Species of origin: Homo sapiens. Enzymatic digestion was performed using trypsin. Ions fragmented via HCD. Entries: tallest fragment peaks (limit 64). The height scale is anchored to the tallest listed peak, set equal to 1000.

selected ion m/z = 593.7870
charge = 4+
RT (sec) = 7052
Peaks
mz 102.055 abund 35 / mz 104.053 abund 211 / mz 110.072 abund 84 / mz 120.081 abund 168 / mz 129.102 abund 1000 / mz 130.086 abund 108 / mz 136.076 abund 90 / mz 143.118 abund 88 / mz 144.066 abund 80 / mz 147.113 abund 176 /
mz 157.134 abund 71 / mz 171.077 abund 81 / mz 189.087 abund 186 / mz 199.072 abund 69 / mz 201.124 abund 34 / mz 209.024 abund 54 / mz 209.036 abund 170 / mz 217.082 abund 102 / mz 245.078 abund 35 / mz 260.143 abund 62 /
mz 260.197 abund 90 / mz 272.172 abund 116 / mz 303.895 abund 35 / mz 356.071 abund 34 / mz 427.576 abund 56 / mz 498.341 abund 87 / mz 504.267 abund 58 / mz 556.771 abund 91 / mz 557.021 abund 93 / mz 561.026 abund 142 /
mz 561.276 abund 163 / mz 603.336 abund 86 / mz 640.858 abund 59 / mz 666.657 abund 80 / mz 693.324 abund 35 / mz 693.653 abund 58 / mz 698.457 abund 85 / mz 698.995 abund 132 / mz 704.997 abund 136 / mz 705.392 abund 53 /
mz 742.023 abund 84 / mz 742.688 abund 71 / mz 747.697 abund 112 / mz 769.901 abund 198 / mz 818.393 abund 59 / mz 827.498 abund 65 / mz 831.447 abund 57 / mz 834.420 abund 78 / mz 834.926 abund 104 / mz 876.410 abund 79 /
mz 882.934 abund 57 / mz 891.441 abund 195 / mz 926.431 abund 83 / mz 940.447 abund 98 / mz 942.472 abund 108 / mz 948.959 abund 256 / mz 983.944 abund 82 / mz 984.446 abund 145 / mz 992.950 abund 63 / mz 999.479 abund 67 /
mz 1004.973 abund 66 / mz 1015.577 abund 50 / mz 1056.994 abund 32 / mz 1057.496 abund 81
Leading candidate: MKDTDNEEEIREAFRVFDK
Confidence in the match: 99%
PTMs: none
Chemical formula: C101H158N28O36S
Matched intensity: 53%
Source protein: Calmodulin-like protein 3 (CALML3, P27482)
Organism: Homo sapiens
Order not fixed by the main ion series: I10-D18
Interpreted peaks: {"y1": 147.113, "y10^2": 640.858, "y10^3": 427.576, "y12^2": 769.901, "y13^2": 834.420, "y14^2": 891.441, "y15^2": 948.959, "y16^2": 999.479, "y16^3": 666.657, "y17^2": 1056.994, "y17^3": 704.997, "y18^3": 747.697, "y18^4": 561.026, "b2": 260.143, "y1-H2O": 129.102, "y1-NH3": 130.086, "y14-NH3^2": 882.934, "y15-NH3^2": 940.447, "E immonium": 102.055, "M immonium": 104.053, "F immonium": 120.081, "y18^4 iso1": 561.276, "y13^2 iso1": 834.926, "y17^2 iso1": 1057.496}